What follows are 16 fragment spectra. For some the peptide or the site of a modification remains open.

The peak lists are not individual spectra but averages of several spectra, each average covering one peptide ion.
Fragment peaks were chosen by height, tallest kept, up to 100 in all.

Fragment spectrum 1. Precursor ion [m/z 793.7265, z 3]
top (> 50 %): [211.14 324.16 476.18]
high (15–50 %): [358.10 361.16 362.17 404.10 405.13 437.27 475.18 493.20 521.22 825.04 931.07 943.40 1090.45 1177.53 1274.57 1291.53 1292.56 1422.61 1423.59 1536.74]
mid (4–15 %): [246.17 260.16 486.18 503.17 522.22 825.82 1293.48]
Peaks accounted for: 476.18 is y4, 521.22 is b5, 493.20 is a5, 1422.61 is y12, 1291.53 is y11, 1177.53 is y10, 1423.59 is y12 13C, 943.40 is y8, 825.04 is y14^2+, 1292.56 is y11 13C, 1090.45 is y9, 404.10 is b4-18, 361.16 is y3, 1274.57 is y11-17, 475.18 is y12^3+, 503.17 is b5-18, 260.16 is y2, 522.22 is b5 13C
Putative IDs:
1. YGSNVPLLLMNSFNTHDDTLK (99%)
Share of listed intensity explained: 58%

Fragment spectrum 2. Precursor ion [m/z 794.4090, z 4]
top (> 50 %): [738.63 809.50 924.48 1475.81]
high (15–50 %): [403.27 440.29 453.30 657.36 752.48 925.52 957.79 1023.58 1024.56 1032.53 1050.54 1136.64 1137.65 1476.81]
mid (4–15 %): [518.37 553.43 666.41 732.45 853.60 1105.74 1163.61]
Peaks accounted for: 809.50 is y7, 738.63 is y13^2+, 1475.81 is y13, 924.48 is y8, 957.79 is y17^2+, 1023.58 is y9, 1136.64 is y10, 1476.81 is y13 13C, 1137.65 is y10 13C, 925.52 is y8 13C, 1024.56 is y9 13C, 1032.53 is b9-17, 752.48 is y6, 403.27 is y3, 518.37 is y4, 732.45 is b6-17
Putative IDs:
1. YAIIC(cam)QENGLVPIVEPEILVDGPHDIDR (90%)
Share of listed intensity explained: 83%
Protein match: Fructose-bisphosphate aldolase, cytoplasmic isozyme (P08440)

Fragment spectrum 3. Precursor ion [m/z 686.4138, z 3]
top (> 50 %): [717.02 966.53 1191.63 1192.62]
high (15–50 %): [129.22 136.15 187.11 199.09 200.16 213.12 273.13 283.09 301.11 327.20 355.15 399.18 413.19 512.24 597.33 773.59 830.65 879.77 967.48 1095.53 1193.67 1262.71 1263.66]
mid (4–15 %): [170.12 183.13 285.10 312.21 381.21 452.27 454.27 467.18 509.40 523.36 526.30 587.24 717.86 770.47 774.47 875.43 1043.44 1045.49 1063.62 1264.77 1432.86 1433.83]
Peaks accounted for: 1191.63 is y11, 717.02 is y14^2+, 1192.62 is y11 13C, 966.53 is y8, 399.18 is b3, 773.59 is y15^2+, 967.48 is y8 13C, 200.16 is b3^2+, 597.33 is a5, 879.77 is y17^2+, 1262.71 is y12, 1263.66 is y12 13C, 512.24 is b4, 1432.86 is y14, 381.21 is b3-18, 1433.83 is y14 13C, 587.24 is y11-18^2+
Putative IDs:
1. WLVLIGIAPGAPERPQLVK (90%)
Share of listed intensity explained: 54%

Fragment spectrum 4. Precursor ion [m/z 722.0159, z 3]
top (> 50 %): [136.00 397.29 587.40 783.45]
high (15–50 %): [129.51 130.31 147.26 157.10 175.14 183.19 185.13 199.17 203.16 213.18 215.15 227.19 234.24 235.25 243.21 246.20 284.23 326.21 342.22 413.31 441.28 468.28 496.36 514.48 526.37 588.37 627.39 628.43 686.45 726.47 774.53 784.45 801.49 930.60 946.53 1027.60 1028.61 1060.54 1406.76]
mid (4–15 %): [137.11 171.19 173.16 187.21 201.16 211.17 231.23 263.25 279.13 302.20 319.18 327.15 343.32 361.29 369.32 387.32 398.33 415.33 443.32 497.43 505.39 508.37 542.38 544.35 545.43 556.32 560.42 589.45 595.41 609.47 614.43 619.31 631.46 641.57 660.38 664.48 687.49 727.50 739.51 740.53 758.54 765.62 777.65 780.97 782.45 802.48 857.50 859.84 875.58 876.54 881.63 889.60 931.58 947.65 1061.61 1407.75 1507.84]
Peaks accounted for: 136.00 is immonium Y, 783.45 is y7-18, 587.40 is y5, 342.22 is b3-18, 1027.60 is y9, 514.48 is y9^2+, 235.25 is a2, 686.45 is y6, 801.49 is y7, 246.20 is y2, 930.60 is y8, 1406.76 is y12, 1028.61 is y9 13C, 147.26 is y1, 802.48 is y7 13C, 758.54 is b7, 361.29 is y3, 631.46 is a6, 263.25 is b2, 1407.75 is y12 13C, 931.58 is y8 13C, 687.49 is y6 13C, 505.39 is y9-18^2+
Putative IDs:
1. VYPLDAVYDTPEDVPEDVK (99%)
Share of listed intensity explained: 36%

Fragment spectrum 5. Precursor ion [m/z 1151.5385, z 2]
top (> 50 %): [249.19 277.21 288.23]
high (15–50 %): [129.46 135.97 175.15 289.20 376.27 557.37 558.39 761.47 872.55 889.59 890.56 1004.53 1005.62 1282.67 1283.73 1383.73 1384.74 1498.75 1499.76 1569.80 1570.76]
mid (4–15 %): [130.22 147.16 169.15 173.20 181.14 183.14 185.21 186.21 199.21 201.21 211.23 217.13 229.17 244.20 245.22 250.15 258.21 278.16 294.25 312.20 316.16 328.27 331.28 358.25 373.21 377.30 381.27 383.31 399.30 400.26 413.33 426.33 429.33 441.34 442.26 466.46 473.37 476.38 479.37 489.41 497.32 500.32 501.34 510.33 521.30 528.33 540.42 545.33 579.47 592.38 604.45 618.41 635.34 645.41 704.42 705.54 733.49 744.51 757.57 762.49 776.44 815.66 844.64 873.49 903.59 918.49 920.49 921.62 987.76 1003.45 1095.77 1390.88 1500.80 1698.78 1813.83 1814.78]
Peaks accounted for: 288.23 is y2, 277.21 is b2, 249.19 is a2, 557.37 is y5, 889.59 is y8, 376.27 is b3, 761.47 is y7, 1004.53 is y9, 1383.73 is y12, 1282.67 is y11, 1498.75 is y13, 1384.74 is y12 13C, 890.56 is y8 13C, 1569.80 is y14, 175.15 is y1, 1499.76 is y13 13C, 558.39 is y5 13C, 1005.62 is y9 13C, 1570.76 is y14 13C, 872.55 is y8-17, 1283.73 is y11 13C, 1813.83 is y16, 762.49 is y7 13C, 500.32 is y4, 704.42 is y6, 1698.78 is y15, 358.25 is b3-18, 1814.78 is y16 13C, 489.41 is b4, 540.42 is y5-17, 604.45 is b5, 776.44 is a7, 733.49 is b6, 377.30 is b3 13C, 744.51 is y7-17
Putative IDs:
1. YLVLDEADTMFDQGFGPDIR (99%)
Share of listed intensity explained: 57%

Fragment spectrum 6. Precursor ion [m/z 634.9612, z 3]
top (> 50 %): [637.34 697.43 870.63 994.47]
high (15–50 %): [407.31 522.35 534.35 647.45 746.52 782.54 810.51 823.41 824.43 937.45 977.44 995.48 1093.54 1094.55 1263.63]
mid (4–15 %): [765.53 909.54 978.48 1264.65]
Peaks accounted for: 994.47 is y8, 637.34 is y5, 870.63 is y15^2+, 697.43 is b6, 1093.54 is y9, 823.41 is y6, 522.35 is y4, 810.51 is b7, 995.48 is y8 13C, 407.31 is y3, 937.45 is y7, 1094.55 is y9 13C, 977.44 is y8-17, 782.54 is a7, 1263.63 is y11, 824.43 is y6 13C, 909.54 is b8, 1264.65 is y11 13C, 765.53 is y13^2+, 978.48 is y8-17 13C
Putative IDs:
1. YPIEHGIVGNWDDMEK (99%)
Share of listed intensity explained: 88%

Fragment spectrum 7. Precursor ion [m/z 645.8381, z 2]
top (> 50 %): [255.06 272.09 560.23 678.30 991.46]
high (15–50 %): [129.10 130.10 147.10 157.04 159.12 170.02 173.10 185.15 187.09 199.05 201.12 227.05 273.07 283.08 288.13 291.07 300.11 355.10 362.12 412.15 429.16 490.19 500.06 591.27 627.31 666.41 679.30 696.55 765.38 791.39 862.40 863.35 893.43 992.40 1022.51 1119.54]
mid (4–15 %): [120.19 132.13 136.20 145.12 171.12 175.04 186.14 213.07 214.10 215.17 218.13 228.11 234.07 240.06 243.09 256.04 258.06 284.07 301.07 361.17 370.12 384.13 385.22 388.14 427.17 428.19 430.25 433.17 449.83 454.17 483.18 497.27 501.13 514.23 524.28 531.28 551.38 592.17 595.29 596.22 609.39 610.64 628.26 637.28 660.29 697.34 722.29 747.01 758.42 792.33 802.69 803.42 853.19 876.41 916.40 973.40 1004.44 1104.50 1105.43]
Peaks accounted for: 272.09 is a2, 991.46 is y11, 678.30 is y8, 992.40 is y11 13C, 300.11 is b2, 862.40 is y10, 791.39 is y9, 129.10 is y1-18, 490.19 is y6, 591.27 is y7, 679.30 is y8 13C, 147.10 is y1, 863.35 is y10 13C, 429.16 is b3, 362.12 is y4, 291.07 is y3, 1104.50 is y12, 595.29 is b5-18, 1105.43 is y12 13C, 433.17 is y5, 792.33 is y9 13C, 592.17 is y7 13C, 430.25 is b3 13C, 660.29 is y8-18, 234.07 is y2
Putative IDs:
1. WLEAISTGAAGSK (99%)
Share of listed intensity explained: 36%

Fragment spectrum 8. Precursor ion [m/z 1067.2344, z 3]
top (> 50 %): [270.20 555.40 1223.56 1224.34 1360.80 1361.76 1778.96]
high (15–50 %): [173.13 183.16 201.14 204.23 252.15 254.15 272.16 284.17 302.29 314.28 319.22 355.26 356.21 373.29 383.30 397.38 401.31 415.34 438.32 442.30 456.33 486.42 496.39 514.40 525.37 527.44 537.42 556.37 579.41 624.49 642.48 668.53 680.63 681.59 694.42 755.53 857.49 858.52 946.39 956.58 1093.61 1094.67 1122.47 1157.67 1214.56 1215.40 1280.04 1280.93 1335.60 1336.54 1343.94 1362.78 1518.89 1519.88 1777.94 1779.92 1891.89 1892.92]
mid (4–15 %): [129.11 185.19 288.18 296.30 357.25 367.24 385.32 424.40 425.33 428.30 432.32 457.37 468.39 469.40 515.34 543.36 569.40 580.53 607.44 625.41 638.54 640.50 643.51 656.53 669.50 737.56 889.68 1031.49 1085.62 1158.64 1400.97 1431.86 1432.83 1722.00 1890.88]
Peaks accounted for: 1223.56 is y24^2+, 1361.76 is y12 13C, 1360.80 is y12, 270.20 is b3-18, 579.41 is y5, 383.30 is b4-18, 1777.94 is y17, 857.49 is y7, 201.14 is b2, 1280.04 is y25^2+, 415.34 is y4-17, 642.48 is b6, 204.23 is y2, 514.40 is b5, 1518.89 is y14, 173.13 is a2, 1519.88 is y14 13C, 1093.61 is y9, 858.52 is y7 13C, 319.22 is y3, 1343.94 is y26^2+, 401.31 is b4, 755.53 is b7, 183.16 is b2-18, 496.39 is b5-18, 946.39 is y18^2+, 956.58 is y8, 486.42 is a5, 624.49 is b6-18, 694.42 is y6, 373.29 is a4, 889.68 is y17^2+, 1890.88 is y18, 1431.86 is y13, 288.18 is b3, 580.53 is y5 13C, 1432.83 is y13 13C, 432.32 is y4, 737.56 is b7-18, 643.51 is b6 13C
Putative IDs:
1. VTSLLQLPSSLAVLGSDSAPGLHVYDFLDGK (99%)
Share of listed intensity explained: 46%

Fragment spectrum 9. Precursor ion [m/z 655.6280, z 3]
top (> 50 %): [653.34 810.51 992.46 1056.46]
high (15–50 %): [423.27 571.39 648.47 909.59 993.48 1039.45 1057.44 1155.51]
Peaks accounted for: 1056.46 is y8, 810.51 is b7, 653.34 is y5, 1057.44 is y8 13C, 909.59 is b8, 423.27 is y3, 1155.51 is y9
Putative IDs:
1. YPIEHGIVSNW(ox)DDM(ox)EK (90%)
Share of listed intensity explained: 72%

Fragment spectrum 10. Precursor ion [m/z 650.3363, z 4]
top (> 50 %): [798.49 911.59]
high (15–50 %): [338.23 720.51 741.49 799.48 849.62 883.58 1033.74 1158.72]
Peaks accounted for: 798.49 is b7, 911.59 is b8, 799.48 is b7 13C, 720.51 is y7, 883.58 is a8, 1158.72 is y11, 741.49 is b6
Putative IDs:
1. VVHEEFGIVEGLMTTVHATTATQK (60%)

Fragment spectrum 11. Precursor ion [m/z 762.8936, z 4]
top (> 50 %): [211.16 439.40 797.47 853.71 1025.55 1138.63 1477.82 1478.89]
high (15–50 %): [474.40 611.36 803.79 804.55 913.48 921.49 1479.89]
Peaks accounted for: 1477.82 is y13, 797.47 is y7, 853.71 is y15^2+, 1025.55 is y9, 1138.63 is y10, 1478.89 is y13 13C, 921.49 is b9, 474.40 is y4, 611.36 is y5, 803.79 is y14^2+
Putative IDs:
1. YAAISQDN(deam)GLVPIVEPEILLDGEHGIER (80%)
2. YAAISQ(deam)DNGLVPIVEPEILLDGEHGIER (10%)
The fragments leave the site open.

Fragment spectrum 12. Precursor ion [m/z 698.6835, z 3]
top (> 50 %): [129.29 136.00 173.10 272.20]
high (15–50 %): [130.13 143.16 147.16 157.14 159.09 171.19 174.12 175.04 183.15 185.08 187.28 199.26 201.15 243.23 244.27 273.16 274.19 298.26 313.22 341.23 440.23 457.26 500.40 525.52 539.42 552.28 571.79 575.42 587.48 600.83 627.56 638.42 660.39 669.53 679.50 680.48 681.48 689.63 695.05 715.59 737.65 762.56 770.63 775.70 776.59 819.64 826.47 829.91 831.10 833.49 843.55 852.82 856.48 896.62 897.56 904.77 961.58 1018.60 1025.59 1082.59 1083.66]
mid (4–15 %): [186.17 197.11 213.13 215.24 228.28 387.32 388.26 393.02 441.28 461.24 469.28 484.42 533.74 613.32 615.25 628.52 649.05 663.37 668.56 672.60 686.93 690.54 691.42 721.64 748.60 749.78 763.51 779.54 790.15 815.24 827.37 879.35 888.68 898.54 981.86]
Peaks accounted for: 136.00 is immonium Y, 175.04 is y1, 897.56 is y7, 440.23 is b5, 679.50 is y5, 826.47 is y6, 341.23 is b4, 539.42 is b6, 1025.59 is y9, 244.27 is b3, 1082.59 is y10, 638.42 is b7, 157.14 is y1-18, 1083.66 is y10 13C, 790.15 is b17^2+, 387.32 is y3, 827.37 is y6 13C, 898.54 is y7 13C
Putative IDs:
1. VSGPVVVADGMGGAAM(ox)YELVR (99%)
Share of listed intensity explained: 21%

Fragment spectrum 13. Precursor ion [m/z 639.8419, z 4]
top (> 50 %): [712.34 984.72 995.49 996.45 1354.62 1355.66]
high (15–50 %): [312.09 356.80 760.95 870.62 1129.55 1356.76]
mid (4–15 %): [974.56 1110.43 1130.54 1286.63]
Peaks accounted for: 995.49 is y9, 1354.62 is y12, 996.45 is y9 13C, 984.72 is y18^2+, 1355.66 is y12 13C, 712.34 is y6, 356.80 is y6^2+, 760.95 is y22^3+, 870.62 is y16^2+, 1110.43 is y10
Putative IDs:
1. YLGVGVVETVGKPFDPSVHEAISR (90%)
Share of listed intensity explained: 86%

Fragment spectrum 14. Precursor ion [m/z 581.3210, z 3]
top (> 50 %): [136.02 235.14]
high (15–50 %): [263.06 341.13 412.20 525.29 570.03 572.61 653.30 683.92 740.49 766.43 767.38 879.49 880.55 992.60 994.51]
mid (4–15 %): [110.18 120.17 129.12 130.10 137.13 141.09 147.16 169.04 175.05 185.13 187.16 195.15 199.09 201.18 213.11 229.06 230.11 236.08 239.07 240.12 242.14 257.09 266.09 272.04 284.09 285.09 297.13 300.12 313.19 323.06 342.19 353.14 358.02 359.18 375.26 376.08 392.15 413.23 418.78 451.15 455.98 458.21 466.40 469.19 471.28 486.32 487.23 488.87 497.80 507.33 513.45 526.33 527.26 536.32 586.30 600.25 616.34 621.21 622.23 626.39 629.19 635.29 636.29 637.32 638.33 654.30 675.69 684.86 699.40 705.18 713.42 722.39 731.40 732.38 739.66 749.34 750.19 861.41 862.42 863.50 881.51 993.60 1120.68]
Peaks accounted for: 136.02 is immonium Y, 235.14 is a2, 766.43 is y7, 879.49 is y8, 341.13 is y3, 412.20 is y4, 653.30 is y6, 525.29 is y5, 880.55 is y8 13C, 263.06 is b2, 767.38 is y7 13C, 740.49 is y13^2+, 992.60 is y9, 636.29 is y6-17, 284.09 is y2, 993.60 is y9 13C, 488.87 is b8^2+, 731.40 is y13-18^2+, 147.16 is y1, 1120.68 is y10, 654.30 is y6 13C, 266.09 is y2-18, 635.29 is y6-18, 392.15 is b3, 637.32 is y6-17 13C, 622.23 is b5, 110.18 is immonium H, 413.23 is y4 13C
Putative IDs:
1. YVETQ(deam)QLLLQIAGHK (75%)
2. YVETQQ(deam)LLLQIAGHK (20%)
3. YVETQQLLLQ(deam)IAGHK (5%)
The fragments leave the site open.
Protein match: Phosphoenolpyruvate carboxylase 1 (PEP1, P04711)

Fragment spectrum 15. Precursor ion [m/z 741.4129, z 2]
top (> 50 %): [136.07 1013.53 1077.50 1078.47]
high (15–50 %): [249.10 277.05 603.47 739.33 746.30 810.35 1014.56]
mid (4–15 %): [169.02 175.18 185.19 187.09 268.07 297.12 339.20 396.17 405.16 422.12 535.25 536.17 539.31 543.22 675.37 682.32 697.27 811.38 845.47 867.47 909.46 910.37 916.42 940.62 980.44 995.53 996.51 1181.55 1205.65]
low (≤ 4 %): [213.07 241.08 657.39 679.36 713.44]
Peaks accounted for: 1077.50 is y10, 1078.47 is y10 13C, 249.10 is a2, 603.47 is y11^2+, 739.33 is y6, 810.35 is y7, 277.05 is b2, 909.46 is y8, 539.31 is y10^2+, 422.12 is y3, 811.38 is y7 13C, 535.25 is y4, 980.44 is y9, 910.37 is y8 13C, 1205.65 is y11, 682.32 is y5
Putative IDs:
1. YLKPAVAGFLM(ox)QK (99%)
Share of listed intensity explained: 51%

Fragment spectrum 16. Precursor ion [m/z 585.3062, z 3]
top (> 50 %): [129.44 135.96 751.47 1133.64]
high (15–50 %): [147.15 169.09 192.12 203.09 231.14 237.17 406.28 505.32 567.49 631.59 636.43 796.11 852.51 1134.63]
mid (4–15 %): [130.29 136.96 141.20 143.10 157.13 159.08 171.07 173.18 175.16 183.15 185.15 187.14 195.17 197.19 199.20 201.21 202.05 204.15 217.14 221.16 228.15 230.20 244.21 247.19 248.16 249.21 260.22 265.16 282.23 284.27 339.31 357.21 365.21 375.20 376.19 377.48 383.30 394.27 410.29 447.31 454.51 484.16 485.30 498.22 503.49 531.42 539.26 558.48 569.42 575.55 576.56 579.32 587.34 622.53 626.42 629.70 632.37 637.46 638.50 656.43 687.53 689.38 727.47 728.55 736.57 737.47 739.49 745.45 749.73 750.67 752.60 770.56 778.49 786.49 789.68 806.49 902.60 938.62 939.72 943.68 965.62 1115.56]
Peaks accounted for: 135.96 is immonium Y, 751.47 is y7, 1133.64 is y11, 237.17 is a2, 852.51 is y8, 636.43 is y6, 567.49 is y11^2+, 231.14 is y2-17, 1134.63 is y11 13C, 631.59 is y12^2+, 505.32 is y5, 147.15 is y1, 406.28 is y4, 247.19 is b2-18 or b4^2+, 265.16 is b2, 248.16 is y2, 752.60 is y7 13C, 230.20 is y2-18, 902.60 is b8, 376.19 is b3-18 or y7^2+, 394.27 is b3, 637.46 is y6 13C, 965.62 is y9
Putative IDs:
1. YTEVKPALTN(deam)MVSATK (99%)
Share of listed intensity explained: 41%

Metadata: The sample derives from Zea mays. MS2 fragmentation method: HCD. MS2 resolution: low (0.5 m/z tolerance).